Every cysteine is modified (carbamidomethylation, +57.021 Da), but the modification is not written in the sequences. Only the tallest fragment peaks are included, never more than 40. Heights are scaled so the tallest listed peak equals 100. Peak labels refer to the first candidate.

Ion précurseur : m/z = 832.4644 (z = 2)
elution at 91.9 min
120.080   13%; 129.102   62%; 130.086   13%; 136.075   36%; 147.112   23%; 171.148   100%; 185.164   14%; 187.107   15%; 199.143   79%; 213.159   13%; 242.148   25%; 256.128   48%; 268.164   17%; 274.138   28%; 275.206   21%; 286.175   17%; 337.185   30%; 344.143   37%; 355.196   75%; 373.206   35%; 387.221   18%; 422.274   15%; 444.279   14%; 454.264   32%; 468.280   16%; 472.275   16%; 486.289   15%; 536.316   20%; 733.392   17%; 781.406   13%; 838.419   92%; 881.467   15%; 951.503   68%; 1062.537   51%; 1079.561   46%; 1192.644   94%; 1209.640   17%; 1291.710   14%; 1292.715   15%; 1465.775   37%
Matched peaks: 147.112 is y(1)+ +K, 275.206 is y(2)+ +K, 422.274 is y(3)+ +F, 536.316 is y(4)+ +N, 781.406 is y(6)+ +NM, 838.419 is y(7)+ +G, 951.503 is y(8)+ +L, 1079.561 is y(9)+ +Q, 1192.644 is y(10)+ +L, 1291.710 is y(11)+ +V, 1465.775 is y(13)+ +SS, 733.392 is y(13)++, 199.143 is b(2)+ +VV, 286.175 is b(3)+ +S, 373.206 is b(4)+ +S, 472.275 is b(5)+ +V, 129.102 is y(1)-H2O+, 130.086 is y(1)-NH3+, 1062.537 is y(9)-NH3+, 268.164 is b(3)-H2O+, 355.196 is b(4)-H2O+, 454.264 is b(5)-H2O+, 171.148 is a(2)+, 444.279 is a(5)+, 185.164 is VL-CO internal, 187.107 is VS internal, 213.159 is VL internal, 242.148 is LQ internal, 256.128 is VSS-H2O internal, 274.138 is VSS internal, 387.221 is SSVL internal, 120.080 is imm F, 1292.715 is y(11)+ isotope
Putative peptide: VVSSVLQLGNMNFKK, 0.99
Mods: none
Molecular formula: C74H126N20O21S
Monoisotopic mass: 1662.9127 Da
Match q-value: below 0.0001
Protein: Myosin-9 (MYH9, A0A671YF00)
Organism: Sparus aurata
Measured neutral mass: 1662.914 Da

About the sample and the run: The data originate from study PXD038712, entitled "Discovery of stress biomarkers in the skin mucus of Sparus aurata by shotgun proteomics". Origin (species): Sparus aurata. Recorded for this sample: material: skin mucus; treatment: hypoxia. Digestion was done with trypsin. These spectra were measured on Q Exactive.